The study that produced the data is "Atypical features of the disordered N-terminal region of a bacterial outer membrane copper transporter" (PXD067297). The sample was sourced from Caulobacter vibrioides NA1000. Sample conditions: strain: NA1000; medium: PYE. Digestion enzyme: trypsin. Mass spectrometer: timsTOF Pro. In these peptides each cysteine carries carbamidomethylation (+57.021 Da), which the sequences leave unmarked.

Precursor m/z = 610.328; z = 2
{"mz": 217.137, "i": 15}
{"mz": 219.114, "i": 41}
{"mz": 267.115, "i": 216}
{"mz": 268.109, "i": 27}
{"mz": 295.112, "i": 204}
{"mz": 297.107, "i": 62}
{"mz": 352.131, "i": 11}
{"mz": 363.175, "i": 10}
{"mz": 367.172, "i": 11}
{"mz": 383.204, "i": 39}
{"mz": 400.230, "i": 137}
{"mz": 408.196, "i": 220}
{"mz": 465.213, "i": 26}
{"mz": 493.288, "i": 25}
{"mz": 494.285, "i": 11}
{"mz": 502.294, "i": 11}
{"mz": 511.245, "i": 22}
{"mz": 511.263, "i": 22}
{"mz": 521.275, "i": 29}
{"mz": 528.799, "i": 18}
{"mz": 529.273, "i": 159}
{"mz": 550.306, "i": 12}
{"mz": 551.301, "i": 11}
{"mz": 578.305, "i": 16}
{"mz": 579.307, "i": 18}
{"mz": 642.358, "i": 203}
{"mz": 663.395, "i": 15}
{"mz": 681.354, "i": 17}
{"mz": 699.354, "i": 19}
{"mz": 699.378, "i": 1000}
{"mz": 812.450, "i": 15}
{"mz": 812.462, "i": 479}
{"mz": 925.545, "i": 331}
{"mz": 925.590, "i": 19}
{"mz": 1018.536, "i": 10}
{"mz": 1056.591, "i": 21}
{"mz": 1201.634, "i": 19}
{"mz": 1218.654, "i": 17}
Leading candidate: YMLIGIEPQR 0.99
Chemical formula: C55H90N14O15S; Matched intensity: 88%; Species: Caulobacter vibrioides; Measured neutral mass: 1218.641 Da; Residues the ladder does not order: P8-R10
Marked peaks: 267.115 = a2+, 295.112 = b2+, 383.204 = y3-NH3+, 400.230 = y3+, 408.196 = b3+, 493.288 = a4+, 511.263 = y4-H2O+, 521.275 = b4+, 528.799 = y9++, 529.273 = y4+, 550.306 = a5+, 578.305 = b5+, 642.358 = y5+, 699.378 = y6+, 812.462 = y7+, 925.545 = y8+, 1056.591 = y9+